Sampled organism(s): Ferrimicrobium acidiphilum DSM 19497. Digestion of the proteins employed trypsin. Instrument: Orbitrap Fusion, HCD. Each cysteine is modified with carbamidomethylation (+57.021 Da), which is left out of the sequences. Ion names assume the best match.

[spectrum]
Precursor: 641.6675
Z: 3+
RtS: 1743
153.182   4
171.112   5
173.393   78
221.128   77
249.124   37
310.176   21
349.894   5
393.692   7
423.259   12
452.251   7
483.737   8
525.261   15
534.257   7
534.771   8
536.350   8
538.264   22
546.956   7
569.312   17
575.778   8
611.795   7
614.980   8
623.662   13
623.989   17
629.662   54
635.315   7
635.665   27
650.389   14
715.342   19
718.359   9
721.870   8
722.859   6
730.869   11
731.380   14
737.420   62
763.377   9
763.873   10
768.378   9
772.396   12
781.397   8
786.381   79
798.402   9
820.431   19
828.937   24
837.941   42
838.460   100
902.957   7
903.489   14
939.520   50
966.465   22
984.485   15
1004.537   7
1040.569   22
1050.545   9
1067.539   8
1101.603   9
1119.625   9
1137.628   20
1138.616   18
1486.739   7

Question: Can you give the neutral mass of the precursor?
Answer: Neutral mass = 3 × (m/z − 1.00728) = 1921.981 Da.

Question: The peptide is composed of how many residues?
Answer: Peptide length = 17 residues.

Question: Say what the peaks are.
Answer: 221.128 (a2), 249.124 (b2), 310.176 (y2), 393.692 (b7(2+)), 423.259 (y3), 483.737 (b9-H2O(2+)), 534.257 (b10-H2O(2+)), 536.350 (y4), 569.312 (y10(2+)), 635.665 (precursor-H2O(3+)), 650.389 (y5), 715.342 (b6), 721.870 (y13-H2O(2+)), 730.869 (y13(2+)), 737.420 (y6), 768.378 (b7-H2O), 772.396 (y14-H2O(2+)), 781.397 (y14(2+)), 786.381 (b7), 798.402 (b15-H2O(2+)), 828.937 (y15-H2O(2+)), 837.941 (y15(2+)), 838.460 (y7), 902.957 (y16-NH3(2+)), 939.520 (y8), 966.465 (b9-H2O), 984.485 (b9), 1040.569 (y9), 1119.625 (y10-H2O), 1137.628 (y10)

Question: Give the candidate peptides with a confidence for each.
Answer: TFITHDAPTTTSNLLYK
Assignment confidence: 99%

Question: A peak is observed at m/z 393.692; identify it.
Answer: The ion at m/z 393.692 is b7(2+), corresponding to the first 7 residues (TFITHDA), charge 2+.